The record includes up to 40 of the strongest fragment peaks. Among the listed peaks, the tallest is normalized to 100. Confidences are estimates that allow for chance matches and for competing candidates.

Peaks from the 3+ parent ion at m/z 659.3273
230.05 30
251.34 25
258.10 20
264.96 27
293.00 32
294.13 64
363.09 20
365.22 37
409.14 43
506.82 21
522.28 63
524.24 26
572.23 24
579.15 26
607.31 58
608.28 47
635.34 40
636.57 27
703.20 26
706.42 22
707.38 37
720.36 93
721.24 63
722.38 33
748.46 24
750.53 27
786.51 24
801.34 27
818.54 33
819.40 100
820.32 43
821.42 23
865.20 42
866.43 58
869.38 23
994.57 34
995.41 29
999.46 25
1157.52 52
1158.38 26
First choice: LHNELLVYEDDILDM[Oxidation]K
Estimated confidence: near certain
Precursor error: -0.4 ppm; Share of listed intensity explained: 50%; Bond coverage: 11 of 15; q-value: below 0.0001; Source protein: dCTP deaminase, dUMP-forming (dcd, D6GRA0); Order not shown by the fragments: L1-N3, E4-L5, M15-K16
Explained peaks:
230.05 30 ?
251.34 25 ?
258.10 20 ?
264.96 27 ?
293.00 32 ?
294.13 64 y2+
363.09 20 ?
365.22 37 b3+
409.14 43 y3+
506.82 21 ?
522.28 63 y4+
524.24 26 ?
572.23 24 ?
579.15 26 y9++
607.31 58 b5+
608.28 47 ?
635.34 40 y5+
636.57 27 ?
703.20 26 ?
706.42 22 ?
707.38 37 ?
720.36 93 b6+
721.24 63 ?
722.38 33 ?
748.46 24 ?
750.53 27 y6+
786.51 24 ?
801.34 27 ?
818.54 33 ?
819.40 100 b7+
820.32 43 b7+ iso1
821.42 23 ?
865.20 42 y7+
866.43 58 ?
869.38 23 ?
994.57 34 y8+
995.41 29 ?
999.46 25 ?
1157.52 52 y9+
1158.38 26 y9+ iso1

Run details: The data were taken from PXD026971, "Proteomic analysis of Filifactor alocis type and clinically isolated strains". Organism(s): Filifactor alocis. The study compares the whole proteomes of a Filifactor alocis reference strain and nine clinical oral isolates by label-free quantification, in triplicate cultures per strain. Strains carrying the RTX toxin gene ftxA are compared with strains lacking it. Conditions of this sample: material: cells; medium: fastidious anaerobe agar; time: 3 days; extract: tryptic digest (PreOmics iST). Cleavage enzyme: trypsin. Mass spectrometer Orbitrap Fusion, fragmentation HCD. Fragment masses are of low resolution, good to about 0.5 m/z.